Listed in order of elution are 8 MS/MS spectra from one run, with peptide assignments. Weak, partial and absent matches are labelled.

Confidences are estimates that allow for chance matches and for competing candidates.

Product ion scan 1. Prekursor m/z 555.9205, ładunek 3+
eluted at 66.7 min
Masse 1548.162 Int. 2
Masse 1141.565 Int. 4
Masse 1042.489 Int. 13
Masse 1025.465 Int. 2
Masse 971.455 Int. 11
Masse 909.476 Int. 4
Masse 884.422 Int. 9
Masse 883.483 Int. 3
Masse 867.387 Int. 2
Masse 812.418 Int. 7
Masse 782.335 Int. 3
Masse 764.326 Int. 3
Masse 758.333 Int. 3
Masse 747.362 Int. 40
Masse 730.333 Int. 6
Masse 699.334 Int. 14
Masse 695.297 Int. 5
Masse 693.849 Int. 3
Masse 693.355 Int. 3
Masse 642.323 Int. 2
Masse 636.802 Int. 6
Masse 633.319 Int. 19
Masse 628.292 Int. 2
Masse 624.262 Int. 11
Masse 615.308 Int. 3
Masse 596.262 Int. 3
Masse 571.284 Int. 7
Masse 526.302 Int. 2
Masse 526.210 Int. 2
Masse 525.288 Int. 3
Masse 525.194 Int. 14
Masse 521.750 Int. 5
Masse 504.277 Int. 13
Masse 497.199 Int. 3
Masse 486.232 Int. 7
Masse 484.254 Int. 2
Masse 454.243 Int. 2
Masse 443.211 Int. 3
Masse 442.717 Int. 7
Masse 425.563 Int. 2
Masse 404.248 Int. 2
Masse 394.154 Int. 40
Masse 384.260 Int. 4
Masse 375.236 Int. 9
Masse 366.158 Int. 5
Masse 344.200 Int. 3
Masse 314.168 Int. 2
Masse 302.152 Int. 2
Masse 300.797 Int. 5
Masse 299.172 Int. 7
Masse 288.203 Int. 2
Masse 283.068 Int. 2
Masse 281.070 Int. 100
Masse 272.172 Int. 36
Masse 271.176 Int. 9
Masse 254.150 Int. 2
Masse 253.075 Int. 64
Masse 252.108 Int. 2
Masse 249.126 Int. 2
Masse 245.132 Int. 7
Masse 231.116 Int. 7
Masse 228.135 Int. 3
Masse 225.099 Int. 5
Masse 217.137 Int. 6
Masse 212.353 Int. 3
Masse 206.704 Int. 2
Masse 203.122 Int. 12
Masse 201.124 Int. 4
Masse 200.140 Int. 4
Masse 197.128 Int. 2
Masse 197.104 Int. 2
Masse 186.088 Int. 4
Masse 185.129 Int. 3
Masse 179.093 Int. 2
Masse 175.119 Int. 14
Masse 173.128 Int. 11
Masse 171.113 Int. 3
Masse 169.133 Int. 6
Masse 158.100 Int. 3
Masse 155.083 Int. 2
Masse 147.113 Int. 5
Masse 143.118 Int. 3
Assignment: C[+39.9949]HLMVASHNEESIR
Assignment confidence: medium
Explained peaks:
175.119  y1
288.203  y2
375.236  y3
504.277  y4
633.319  y5
747.362  y6
884.422  y7
442.717  y7^2+
971.455  y8
486.232  y8^2+
1042.489  y9
521.750  y9^2+
1141.565  y10
571.284  y10^2+
636.802  y11^2+
693.355  y12^2+
281.070  b2
394.154  b3
525.194  b4
624.262  b5
695.297  b6
782.335  b7
271.176  y2-NH3
615.308  y5-H2O
730.333  y6-NH3
867.387  y7-NH3
1025.465  y9-NH3
628.292  y11-NH3^2+
764.326  b7-H2O
253.075  a2
366.158  a3
497.199  a4
143.118  int VA-CO
171.113  int VA
173.128  int SI-CO
197.104  int SH-CO
201.124  int SI
203.122  int MV-CO
217.137  int LM-CO
225.099  int SH
231.116  int MV
245.132  int LM
252.108  int HN
302.152  int MVA
344.200  int LMV

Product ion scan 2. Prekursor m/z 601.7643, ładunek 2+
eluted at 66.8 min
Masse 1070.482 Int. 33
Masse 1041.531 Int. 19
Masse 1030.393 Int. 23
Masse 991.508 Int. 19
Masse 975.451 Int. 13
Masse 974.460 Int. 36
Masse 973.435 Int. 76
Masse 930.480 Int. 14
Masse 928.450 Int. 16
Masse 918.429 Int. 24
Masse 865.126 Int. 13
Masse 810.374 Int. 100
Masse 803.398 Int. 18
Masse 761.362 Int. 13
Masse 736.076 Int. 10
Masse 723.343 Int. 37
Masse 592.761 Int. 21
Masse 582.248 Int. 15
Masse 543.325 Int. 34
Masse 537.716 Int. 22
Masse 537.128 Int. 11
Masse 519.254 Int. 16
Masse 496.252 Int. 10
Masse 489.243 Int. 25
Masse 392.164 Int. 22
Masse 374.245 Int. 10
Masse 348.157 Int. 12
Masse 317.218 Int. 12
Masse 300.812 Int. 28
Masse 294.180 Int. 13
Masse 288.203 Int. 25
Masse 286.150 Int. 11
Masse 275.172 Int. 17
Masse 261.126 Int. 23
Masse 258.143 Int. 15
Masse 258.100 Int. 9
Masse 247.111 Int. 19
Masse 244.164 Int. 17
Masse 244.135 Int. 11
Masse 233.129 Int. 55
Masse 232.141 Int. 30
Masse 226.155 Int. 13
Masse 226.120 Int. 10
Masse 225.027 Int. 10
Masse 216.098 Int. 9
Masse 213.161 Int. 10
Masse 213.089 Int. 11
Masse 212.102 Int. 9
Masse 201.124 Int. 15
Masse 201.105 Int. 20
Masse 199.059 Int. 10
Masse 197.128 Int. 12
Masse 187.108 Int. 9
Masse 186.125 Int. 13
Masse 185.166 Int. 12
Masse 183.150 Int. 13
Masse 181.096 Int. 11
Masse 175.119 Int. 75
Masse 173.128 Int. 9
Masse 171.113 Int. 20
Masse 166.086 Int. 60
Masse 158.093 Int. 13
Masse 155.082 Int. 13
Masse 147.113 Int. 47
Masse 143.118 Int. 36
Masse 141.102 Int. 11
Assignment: MPYSGFSAEGR at M+1
Assignment confidence: fairly high
Molecular formula: C52H76N14O17S
Explained peaks:
175.119  y1
232.141  y2
519.254  y5
723.343  y7
810.374  y8
973.435  y9
1070.482  y10
392.164  b3
158.093  y1-NH3
201.105  a2
592.761  p-NH3^2+
348.157  int PYS

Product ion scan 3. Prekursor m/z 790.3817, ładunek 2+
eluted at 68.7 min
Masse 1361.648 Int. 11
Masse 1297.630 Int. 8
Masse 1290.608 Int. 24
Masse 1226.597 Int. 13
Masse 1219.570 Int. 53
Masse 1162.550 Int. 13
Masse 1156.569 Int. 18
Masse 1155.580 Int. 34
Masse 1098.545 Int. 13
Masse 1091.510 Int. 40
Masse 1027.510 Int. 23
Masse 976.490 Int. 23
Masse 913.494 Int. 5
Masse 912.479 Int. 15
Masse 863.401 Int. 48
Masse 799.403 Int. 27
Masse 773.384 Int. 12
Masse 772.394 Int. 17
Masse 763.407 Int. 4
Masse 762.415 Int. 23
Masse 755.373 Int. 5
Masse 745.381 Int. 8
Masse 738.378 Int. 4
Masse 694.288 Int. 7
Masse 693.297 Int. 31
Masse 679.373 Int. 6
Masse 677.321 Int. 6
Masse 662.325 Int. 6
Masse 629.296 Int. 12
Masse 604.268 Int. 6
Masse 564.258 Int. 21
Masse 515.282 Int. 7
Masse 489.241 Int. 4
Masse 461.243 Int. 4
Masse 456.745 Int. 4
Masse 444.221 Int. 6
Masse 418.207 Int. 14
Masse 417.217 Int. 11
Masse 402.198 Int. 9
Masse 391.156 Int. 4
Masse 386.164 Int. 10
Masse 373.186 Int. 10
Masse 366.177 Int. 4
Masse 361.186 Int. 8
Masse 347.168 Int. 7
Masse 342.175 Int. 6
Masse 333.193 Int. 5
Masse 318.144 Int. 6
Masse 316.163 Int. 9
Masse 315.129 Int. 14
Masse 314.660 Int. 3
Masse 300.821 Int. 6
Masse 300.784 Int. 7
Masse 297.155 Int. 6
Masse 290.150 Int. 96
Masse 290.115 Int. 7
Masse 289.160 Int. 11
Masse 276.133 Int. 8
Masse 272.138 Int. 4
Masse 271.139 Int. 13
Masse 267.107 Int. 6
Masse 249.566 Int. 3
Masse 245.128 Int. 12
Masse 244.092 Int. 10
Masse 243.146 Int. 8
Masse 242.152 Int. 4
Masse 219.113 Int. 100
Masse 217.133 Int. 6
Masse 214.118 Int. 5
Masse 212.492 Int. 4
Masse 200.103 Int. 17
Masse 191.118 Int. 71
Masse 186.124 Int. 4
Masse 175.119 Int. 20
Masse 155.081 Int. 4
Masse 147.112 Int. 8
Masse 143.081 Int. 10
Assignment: AFAAGADIK[+42.0106]EM[+15.9949]QNR
Assignment confidence: fairly high
Molecular formula: C66H106N20O23S
Precursor error: +1.8 ppm
From protein: Enoyl-CoA hydratase, mitochondrial (Echs1, P14604)
Residues: 93-106
Explained peaks:
175.119  y1
289.160  y2
417.217  y3
564.258  y4
693.297  y5
863.401  y6
976.490  y7
1091.510  y8
1162.550  y9
1219.570  y10
1290.608  y11
1361.648  y12
219.113  b2
290.150  b3
361.186  b4
418.207  b5
489.241  b6
604.268  b7
629.296  y5-CH4SO
799.403  y6-CH4SO
1027.510  y8-CH4SO
1098.545  y9-CH4SO
272.138  b3-H2O
191.118  a2
333.193  a4
143.081  int AA
200.103  int AAG
244.092  int GAD
271.139  int AAGA
315.129  int AGAD
347.168  int FAAG

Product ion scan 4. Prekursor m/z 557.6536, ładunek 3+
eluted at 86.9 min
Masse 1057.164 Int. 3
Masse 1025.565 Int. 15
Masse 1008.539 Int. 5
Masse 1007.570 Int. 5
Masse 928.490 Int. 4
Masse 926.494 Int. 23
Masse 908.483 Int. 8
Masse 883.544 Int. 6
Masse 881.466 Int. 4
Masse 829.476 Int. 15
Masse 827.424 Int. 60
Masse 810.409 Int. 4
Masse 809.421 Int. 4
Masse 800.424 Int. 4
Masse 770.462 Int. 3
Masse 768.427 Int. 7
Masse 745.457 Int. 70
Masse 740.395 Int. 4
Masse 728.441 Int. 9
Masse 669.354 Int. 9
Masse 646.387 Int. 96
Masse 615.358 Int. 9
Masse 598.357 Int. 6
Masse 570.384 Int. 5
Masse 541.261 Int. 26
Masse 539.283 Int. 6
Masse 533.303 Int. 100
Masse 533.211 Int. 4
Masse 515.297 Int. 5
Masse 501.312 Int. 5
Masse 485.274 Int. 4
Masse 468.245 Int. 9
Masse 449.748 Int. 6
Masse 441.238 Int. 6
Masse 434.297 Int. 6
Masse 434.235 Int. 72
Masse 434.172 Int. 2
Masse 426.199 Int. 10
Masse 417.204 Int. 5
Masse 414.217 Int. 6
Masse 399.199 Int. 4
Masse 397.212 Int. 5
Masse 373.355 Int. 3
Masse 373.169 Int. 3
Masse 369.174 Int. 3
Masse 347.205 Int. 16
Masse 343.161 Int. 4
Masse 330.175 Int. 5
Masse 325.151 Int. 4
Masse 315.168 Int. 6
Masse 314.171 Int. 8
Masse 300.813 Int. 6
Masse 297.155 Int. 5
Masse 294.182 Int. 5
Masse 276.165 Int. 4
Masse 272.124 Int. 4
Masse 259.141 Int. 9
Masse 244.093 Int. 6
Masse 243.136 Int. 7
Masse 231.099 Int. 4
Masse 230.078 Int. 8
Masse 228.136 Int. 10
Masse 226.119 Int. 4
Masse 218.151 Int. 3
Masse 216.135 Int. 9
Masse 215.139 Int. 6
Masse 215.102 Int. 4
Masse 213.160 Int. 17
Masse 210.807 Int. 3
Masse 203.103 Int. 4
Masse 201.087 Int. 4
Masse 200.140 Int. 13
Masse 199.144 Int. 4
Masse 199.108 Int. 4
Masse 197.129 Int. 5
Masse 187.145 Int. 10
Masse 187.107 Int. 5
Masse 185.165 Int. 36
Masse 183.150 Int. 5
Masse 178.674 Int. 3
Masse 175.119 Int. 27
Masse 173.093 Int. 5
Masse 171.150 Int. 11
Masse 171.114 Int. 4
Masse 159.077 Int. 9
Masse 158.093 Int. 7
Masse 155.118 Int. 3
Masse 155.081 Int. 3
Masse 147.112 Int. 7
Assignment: ASKPTLNDVVIVSATR
Assignment confidence: high
Molecular formula: C72H127N21O24
Precursor error: +1.6 ppm
From protein: Acetyl-CoA acetyltransferase, mitochondrial (Acat1, P17764)
Residues: 31-46
Explained peaks:
175.119  y1
276.165  y2
347.205  y3
434.235  y4
533.303  y5
646.387  y6
745.457  y7
159.077  b2
485.274  b5
243.136  b5^2+
598.357  b6
827.424  b8
414.217  b8^2+
926.494  b9
1025.565  b10
158.093  y1-NH3
259.141  y2-NH3
330.175  y3-NH3
417.204  y4-NH3
515.297  y5-H2O
468.245  b5-NH3
809.421  b8-H2O
810.409  b8-NH3
908.483  b9-H2O
1008.539  b10-NH3
155.081  int AT-H2O
171.114  int PT-CO
171.150  int VV-CO
173.093  int AT
185.165  int VI-CO
187.107  int VS
187.145  int TL-CO
197.129  int TL-H2O
199.108  int PT
199.144  int VV
200.140  int LN-CO
213.160  int VI
215.102  int DV
215.139  int TL
216.135  int SK
228.136  int LN
230.078  int ND
314.171  int DVV
343.161  int LND
541.261  int PTLND

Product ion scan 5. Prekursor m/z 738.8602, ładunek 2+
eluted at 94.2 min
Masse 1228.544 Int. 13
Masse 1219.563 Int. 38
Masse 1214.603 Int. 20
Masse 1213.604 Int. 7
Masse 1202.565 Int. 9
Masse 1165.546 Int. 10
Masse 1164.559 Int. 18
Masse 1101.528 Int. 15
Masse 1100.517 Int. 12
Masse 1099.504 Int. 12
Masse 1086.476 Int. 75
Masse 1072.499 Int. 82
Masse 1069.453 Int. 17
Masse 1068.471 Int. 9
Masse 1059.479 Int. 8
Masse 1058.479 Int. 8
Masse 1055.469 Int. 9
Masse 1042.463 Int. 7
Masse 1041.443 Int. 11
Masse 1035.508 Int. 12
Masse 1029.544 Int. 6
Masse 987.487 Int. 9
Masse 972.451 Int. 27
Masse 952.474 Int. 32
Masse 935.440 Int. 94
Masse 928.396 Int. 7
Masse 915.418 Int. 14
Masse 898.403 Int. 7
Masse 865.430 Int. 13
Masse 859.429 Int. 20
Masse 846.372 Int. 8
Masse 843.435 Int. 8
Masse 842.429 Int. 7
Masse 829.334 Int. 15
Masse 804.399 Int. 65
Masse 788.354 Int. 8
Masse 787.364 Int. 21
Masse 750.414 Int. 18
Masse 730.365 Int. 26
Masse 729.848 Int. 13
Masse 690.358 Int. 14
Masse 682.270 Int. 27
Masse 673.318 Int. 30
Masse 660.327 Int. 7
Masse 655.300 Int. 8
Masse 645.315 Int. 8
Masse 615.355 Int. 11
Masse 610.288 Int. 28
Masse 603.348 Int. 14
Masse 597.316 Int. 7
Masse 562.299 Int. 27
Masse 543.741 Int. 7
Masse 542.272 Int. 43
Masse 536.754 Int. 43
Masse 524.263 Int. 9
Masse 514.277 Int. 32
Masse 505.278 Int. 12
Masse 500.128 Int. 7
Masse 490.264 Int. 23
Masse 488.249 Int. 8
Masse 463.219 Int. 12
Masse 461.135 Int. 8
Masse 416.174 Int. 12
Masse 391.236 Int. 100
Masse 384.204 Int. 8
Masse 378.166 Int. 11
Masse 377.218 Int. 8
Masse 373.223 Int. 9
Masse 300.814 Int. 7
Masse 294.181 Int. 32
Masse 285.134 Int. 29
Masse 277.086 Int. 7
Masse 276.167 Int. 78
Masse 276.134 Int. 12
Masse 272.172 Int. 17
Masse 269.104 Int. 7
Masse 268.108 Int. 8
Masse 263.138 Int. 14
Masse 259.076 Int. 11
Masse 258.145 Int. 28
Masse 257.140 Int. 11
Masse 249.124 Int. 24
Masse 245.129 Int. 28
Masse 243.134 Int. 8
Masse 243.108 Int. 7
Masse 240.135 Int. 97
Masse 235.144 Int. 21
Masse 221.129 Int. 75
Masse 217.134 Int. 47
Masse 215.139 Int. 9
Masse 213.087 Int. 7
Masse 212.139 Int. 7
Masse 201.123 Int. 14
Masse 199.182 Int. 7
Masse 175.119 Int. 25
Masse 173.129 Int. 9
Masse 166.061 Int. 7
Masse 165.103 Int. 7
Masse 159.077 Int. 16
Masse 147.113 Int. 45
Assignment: GTVFHMNQGNPFK
Assignment confidence: high
Molecular formula: C66H97N19O18S
Precursor error: +5.3 ppm
Explained peaks:
147.113  y1
294.181  y2
391.236  y3
505.278  y4
562.299  y5
690.358  y6
804.399  y7
935.440  y8
1072.499  y9
536.754  y9^2+
1219.563  y10
610.288  y10^2+
159.077  b2
258.145  b3
542.272  b5
673.318  b6
787.364  b7
915.418  b8
1086.476  b10
543.741  b10^2+
373.223  y3-H2O
488.249  y4-NH3
1055.469  y9-NH3
240.135  b3-H2O
524.263  b5-H2O
655.300  b6-H2O
1068.471  b10-H2O
1069.453  b10-NH3
514.277  a5
645.315  a6
1058.479  a10
729.848  p-H2O^2+
173.129  int TV-CO
201.123  int TV
217.134  int PF-CO
243.108  int NQ
245.129  int PF
257.140  int FH-CO
285.134  int FH
384.204  int VFH
416.174  int FHM
1059.479  a10 iso1

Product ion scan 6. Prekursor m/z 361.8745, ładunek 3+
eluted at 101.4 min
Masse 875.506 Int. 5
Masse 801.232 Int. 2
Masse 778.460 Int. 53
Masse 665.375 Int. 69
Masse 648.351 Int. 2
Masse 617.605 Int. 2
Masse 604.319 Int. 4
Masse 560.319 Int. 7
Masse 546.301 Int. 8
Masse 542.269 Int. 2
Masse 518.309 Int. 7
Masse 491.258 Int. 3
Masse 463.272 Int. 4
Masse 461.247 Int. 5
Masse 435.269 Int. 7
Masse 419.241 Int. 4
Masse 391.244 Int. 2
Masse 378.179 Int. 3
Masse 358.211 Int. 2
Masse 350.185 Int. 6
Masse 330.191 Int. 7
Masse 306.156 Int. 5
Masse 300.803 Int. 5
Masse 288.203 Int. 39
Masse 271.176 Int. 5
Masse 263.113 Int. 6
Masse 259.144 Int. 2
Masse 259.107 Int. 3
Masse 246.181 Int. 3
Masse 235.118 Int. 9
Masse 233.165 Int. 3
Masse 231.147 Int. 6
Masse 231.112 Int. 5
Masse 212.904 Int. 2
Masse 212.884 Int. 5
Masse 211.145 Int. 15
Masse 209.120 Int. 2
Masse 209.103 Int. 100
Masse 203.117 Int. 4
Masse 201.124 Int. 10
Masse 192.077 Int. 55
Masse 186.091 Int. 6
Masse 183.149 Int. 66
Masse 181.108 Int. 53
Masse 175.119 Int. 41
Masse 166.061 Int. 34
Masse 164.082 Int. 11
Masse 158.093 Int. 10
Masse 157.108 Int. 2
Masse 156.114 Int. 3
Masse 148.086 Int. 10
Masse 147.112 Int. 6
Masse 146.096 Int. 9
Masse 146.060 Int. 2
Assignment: AHPLFT[-18.0106]FLR
Assignment confidence: fairly high
Molecular formula: C54H78N14O10
Precursor error: -0.8 ppm
From protein: Glutathione peroxidase 1 (Gpx1, P04041)
Residues: 120-128
Explained peaks:
175.119  y1
288.203  y2
435.269  y3
518.309  y4
665.375  y5
778.460  y6
875.506  y7
209.103  b2
306.156  b3
419.241  b4
157.108  y1-H2O
158.093  y1-NH3
271.176  y2-NH3
648.351  y5-NH3
181.108  a2
391.244  a4
183.149  int PL-CO
203.117  int FT[-18.0106]-CO
211.145  int PL
231.112  int FT[-18.0106]
235.118  int HP
358.211  int PLF
378.179  int FT[-18.0106]F

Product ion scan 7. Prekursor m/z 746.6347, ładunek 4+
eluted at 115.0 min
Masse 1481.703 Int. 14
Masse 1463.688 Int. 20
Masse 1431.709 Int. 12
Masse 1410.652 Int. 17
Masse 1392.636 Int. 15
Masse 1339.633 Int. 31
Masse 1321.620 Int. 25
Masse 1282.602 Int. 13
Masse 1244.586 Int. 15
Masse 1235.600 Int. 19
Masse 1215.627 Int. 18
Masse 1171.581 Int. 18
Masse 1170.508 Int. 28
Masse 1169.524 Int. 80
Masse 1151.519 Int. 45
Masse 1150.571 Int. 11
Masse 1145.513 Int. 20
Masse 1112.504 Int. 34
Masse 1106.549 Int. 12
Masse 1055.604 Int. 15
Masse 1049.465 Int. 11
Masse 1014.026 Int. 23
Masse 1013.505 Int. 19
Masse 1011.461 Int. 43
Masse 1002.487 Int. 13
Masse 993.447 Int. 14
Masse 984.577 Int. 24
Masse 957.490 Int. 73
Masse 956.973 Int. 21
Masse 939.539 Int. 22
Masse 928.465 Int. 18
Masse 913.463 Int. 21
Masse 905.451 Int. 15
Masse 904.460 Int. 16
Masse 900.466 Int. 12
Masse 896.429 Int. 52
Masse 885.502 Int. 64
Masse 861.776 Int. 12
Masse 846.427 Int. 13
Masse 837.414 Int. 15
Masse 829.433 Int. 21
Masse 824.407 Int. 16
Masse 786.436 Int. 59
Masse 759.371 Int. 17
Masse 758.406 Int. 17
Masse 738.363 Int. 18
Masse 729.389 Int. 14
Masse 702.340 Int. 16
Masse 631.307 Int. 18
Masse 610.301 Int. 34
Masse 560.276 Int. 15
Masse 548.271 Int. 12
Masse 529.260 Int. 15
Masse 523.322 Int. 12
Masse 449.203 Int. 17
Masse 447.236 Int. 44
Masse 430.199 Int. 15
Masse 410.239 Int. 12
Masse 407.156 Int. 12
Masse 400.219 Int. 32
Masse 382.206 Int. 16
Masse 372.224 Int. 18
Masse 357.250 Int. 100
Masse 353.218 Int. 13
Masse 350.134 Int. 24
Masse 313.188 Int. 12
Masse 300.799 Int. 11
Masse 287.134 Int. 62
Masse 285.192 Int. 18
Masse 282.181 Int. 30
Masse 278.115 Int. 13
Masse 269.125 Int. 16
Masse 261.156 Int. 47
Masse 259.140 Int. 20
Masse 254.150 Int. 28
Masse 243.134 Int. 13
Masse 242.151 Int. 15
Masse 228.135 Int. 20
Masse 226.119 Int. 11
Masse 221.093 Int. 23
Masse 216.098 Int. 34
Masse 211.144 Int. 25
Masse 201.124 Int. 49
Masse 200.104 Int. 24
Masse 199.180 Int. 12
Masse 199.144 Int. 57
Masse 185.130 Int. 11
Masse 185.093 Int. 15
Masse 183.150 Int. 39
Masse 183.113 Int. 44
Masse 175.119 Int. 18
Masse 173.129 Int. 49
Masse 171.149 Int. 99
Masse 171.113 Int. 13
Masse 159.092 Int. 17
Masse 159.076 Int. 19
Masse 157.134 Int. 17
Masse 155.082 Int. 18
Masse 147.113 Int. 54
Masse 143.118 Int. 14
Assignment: ISAGAIEESVLSHGTVTDC[+57.0215]AVVGKEDPLK at M+1
Assignment confidence: high
Molecular formula: C127H212N34O46S
From protein: Acyl-CoA synthetase short-chain family member 3, mitochondrial (Acss3, A0A0G2K047)
Residues: 562-590
Explained peaks:
147.113  y1
357.250  y3
786.436  y7
885.502  y8
984.577  y9
1055.604  y10
1215.627  y11
1431.709  y13
913.463  y17^2+
956.973  y18^2+
1013.505  y19^2+
1106.549  y21^2+
1235.600  y23^2+
861.776  y24^3+
904.460  y26^3+
201.124  b2
400.219  b5
957.490  b10
183.113  b2-H2O
254.150  b3-H2O
382.206  b5-H2O
173.129  a2
372.224  a5
200.104  int AGA
216.098  int SAG
242.151  int GAI
285.192  int VGK
287.134  int SAGA
313.188  int AGAI

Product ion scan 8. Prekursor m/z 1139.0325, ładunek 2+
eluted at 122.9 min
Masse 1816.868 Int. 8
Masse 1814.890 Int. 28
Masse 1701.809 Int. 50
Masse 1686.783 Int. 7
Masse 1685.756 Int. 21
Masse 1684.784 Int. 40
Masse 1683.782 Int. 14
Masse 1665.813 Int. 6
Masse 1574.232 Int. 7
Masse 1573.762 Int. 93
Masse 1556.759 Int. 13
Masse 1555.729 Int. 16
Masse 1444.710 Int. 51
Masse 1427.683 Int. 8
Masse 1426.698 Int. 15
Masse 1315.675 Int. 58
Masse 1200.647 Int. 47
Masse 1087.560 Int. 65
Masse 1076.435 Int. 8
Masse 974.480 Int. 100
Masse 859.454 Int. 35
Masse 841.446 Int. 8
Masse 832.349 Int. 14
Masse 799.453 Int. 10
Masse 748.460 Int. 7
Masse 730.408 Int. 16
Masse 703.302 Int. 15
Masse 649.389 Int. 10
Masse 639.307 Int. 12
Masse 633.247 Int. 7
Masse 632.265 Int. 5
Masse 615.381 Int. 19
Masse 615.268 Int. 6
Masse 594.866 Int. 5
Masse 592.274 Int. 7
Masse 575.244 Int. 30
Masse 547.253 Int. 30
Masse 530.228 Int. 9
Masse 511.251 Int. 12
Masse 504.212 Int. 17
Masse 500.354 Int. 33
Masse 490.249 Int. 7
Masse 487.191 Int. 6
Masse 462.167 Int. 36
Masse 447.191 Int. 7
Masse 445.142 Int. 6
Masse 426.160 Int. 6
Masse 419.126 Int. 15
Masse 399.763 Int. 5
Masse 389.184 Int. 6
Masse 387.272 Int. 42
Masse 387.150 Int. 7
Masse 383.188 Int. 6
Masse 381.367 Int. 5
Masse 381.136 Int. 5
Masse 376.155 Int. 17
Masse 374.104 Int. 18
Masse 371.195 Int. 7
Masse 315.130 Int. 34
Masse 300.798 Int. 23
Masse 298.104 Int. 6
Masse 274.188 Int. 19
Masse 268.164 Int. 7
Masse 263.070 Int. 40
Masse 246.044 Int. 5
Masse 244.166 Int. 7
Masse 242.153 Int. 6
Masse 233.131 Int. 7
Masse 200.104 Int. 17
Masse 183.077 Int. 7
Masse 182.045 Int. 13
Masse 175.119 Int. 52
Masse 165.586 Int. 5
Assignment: AQDM[+15.9949]LQEEDLIDEDDILVR at M+1
Assignment confidence: high
Molecular formula: C94H154N24O39S
Explained peaks:
175.119  y1
274.188  y2
387.272  y3
500.354  y4
615.381  y5
730.408  y6
859.454  y7
974.480  y8
1087.560  y9
1200.647  y10
1315.675  y11
1444.710  y12
1573.762  y13
1701.809  y14
1814.890  y15
200.104  b2
315.130  b3
462.167  b4
575.244  b5
703.302  b6
832.349  b7
1076.435  b9
841.446  y7-H2O
1426.698  y12-H2O
1427.683  y12-NH3
1555.729  y13-H2O
1556.759  y13-NH3
1683.782  y14-H2O
1684.784  y14-NH3
183.077  b2-NH3
298.104  b3-NH3
445.142  b4-NH3
511.251  b5-CH4SO
639.307  b6-CH4SO
547.253  a5
263.070  int DM[+15.9949]
371.195  int LQE
376.155  int DM[+15.9949]L
387.150  int QEE
389.184  int M[+15.9949]LQ
504.212  int QDM[+15.9949]L

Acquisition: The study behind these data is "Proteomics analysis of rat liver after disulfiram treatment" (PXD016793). Taxon: Rattus norvegicus. The sample: strain: Sprague-Dawley; material: liver; treatment: disulfiram; dose: 100 mg/kg body weight; medium: standard diet; time: 12 weeks. Digest: trypsin. The instrument was Q Exactive, and the fragmentation method was HCD.